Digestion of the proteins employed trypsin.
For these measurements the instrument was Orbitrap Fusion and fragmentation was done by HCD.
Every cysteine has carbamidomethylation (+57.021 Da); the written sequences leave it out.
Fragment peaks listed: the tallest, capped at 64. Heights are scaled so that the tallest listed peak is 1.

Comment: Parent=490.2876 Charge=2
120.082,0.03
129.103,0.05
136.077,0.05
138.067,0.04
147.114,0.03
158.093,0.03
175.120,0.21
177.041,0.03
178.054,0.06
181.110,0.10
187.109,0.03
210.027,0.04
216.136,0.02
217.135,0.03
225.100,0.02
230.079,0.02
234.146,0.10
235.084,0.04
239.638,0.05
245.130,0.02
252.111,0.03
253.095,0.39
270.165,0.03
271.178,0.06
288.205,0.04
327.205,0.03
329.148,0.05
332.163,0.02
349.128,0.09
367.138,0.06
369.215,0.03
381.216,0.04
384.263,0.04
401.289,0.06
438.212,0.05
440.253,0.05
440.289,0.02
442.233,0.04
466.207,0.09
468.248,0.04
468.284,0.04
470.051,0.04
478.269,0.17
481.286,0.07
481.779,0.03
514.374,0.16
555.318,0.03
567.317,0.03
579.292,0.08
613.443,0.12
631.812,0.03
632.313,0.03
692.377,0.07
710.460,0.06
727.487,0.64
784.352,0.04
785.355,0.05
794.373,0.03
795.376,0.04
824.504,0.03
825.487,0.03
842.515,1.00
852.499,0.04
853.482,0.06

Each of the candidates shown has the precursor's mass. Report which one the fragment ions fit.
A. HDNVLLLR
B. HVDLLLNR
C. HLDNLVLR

HDNVLLLR, labeled A. Compare the matched b and y ions: 12 for A, 2 for B and 4 for C.

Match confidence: secure, 99%
Ion assignments: {"y1": 175.12, "y2": 288.21, "y3": 401.29, "y4": 514.37, "y5": 613.44, "y6": 727.49, "y7": 842.52, "b2": 253.10, "b3": 367.14, "b4": 466.21, "b5": 579.29, "b6": 692.38, "y1-NH3": 158.09, "y2-NH3": 271.18, "y3-NH3": 384.26, "y6-NH3": 710.46, "y7-H2O": 824.50, "y7-NH3": 825.49, "b2-H2O": 235.08, "b3-H2O": 349.13, "a2": 225.10, "a4": 438.21, "precursor-H2O++": 481.29, "precursor-NH3++": 481.78, "internal-DN": 230.08, "internal-NVL": 327.21, "internal-DNV": 329.15, "internal-NVLL": 440.29, "internal-DNVL": 442.23}